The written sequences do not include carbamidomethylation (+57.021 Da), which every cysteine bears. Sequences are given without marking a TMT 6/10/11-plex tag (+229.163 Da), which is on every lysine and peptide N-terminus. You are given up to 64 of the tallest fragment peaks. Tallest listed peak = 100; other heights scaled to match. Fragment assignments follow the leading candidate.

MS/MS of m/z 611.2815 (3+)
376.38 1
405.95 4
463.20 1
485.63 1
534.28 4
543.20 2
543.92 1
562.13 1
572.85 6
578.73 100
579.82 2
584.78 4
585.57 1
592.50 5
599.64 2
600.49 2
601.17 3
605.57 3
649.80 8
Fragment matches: 534.28 y3+, 592.50 b7++, 649.80 b8++, 405.95 b5-H3PO4++, 543.20 b7-H3PO4++, 601.17 b8-H3PO4++, 578.73 precursor-H3PO4+++
Sequence: ERPES(ph)CDDASK
Match probability: 99%
Elemental formula: C65[13C]8H121N18[15N]2O30PS | Theoretical neutral mass: 1830.8225 Da | Precursor error: +0.1 ppm | Matched intensity: 83% | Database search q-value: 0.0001 | From protein: Neuron navigator 1 (Nav1, Q8CH77) | Species: Mus musculus | Precursor neutral mass: 1830.823 Da | Residues the ladder does not order: E1-D7, A9-K11

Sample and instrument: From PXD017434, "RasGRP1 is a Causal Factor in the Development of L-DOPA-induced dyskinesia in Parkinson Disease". Sample organism: Mus musculus. Conditions of this sample: material: striatum; treatment: L-DOPA; extract: phosphopeptide enrichment (Fe-NTA). The proteins had been digested by trypsin. Spectra were recorded on Orbitrap Fusion using CID fragmentation. Fragment masses are of low resolution, good to about 0.5 m/z.